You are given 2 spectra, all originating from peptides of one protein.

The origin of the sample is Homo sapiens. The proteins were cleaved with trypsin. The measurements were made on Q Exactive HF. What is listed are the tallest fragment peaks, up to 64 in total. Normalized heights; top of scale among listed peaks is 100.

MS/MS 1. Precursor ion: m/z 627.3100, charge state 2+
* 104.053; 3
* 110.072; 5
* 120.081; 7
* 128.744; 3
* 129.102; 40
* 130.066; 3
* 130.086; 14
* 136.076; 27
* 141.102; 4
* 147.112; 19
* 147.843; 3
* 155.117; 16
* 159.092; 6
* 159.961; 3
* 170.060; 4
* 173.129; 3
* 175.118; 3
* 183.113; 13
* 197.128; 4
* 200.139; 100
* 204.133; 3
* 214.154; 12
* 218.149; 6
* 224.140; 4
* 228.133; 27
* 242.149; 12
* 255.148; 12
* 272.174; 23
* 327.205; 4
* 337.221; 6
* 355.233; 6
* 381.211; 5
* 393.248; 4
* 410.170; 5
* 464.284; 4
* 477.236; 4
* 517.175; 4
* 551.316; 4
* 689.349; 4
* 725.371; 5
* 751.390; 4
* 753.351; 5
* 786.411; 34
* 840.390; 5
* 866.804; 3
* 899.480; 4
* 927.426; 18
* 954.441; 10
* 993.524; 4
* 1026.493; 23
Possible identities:
* NIVSDC[Propionamide]SAFVK - 90%
Annotation: 200.139 a2; 129.102 y1-H2O; 228.133 b2; 1026.493 y9; 147.112 y1; 927.426 y8; 130.086 y1-NH3; 120.081 Imm-F; 725.371 y6; 840.390 y7; 393.248 y3; 464.284 y4; 327.205 b3; 551.316 y5

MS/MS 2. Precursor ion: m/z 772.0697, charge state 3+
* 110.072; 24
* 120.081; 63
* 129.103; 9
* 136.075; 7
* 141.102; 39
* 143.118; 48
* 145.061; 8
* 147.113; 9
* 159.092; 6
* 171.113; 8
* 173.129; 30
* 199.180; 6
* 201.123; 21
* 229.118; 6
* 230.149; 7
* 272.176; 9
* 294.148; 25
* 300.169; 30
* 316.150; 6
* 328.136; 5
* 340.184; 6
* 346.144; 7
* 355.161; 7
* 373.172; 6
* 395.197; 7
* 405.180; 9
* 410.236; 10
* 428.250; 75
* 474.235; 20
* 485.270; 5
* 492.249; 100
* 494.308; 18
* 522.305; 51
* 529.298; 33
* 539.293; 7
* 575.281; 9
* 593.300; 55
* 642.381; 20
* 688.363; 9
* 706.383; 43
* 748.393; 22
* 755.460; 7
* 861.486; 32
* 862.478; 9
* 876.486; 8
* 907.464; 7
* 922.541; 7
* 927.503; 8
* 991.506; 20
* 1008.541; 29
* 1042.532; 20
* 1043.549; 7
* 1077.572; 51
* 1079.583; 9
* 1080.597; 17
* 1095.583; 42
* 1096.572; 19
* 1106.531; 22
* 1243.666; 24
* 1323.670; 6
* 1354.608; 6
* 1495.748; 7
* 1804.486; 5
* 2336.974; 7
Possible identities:
* GITLHPELFSIDN[Deamidated]GLLTPTM[Oxidation]K - 99%
Annotation: 492.249 y4; 428.250 y4-CH4SO; 120.081 Imm-F; 593.300 y5; 1077.572 b10-H2O; 522.305 b5; 143.118 a2; 706.383 y6; 1095.583 b10; 529.298 y5-CH4SO; 861.486 b8; 173.129 internal-SI-CO; 1008.541 b9; 294.148 y2; 110.072 Imm-H; 748.393 b7; 1106.531 y10; 201.123 internal-SI; 642.381 y6-CH4SO; 991.506 y9; 474.235 y4-H2O; 494.308 a5; 410.236 y7^2+; 688.363 y6-H2O; 575.281 y5-H2O; 147.113 y1; 129.103 y1-H2O; 876.486 y8; 171.113 b2; 1495.748 b14; 346.144 internal-PTM[Oxidation]; 230.149 y2-CH4SO; 539.293 b10-H2O^2+; 395.197 y3; 316.150 internal-SID; 229.118 internal-ID; 340.184 internal-PEL; 328.136 internal-PTM[Oxidation]-H2O

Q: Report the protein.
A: Long-chain-fatty-acid--CoA ligase 1 (ACSL1, P33121).

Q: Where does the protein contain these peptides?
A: NIVSDCSAFVK (292-302), GITLHPELFSIDNGLLTPTMK (655-675).

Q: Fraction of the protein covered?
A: The peptides include 32 of the 698 residues of the protein (5%).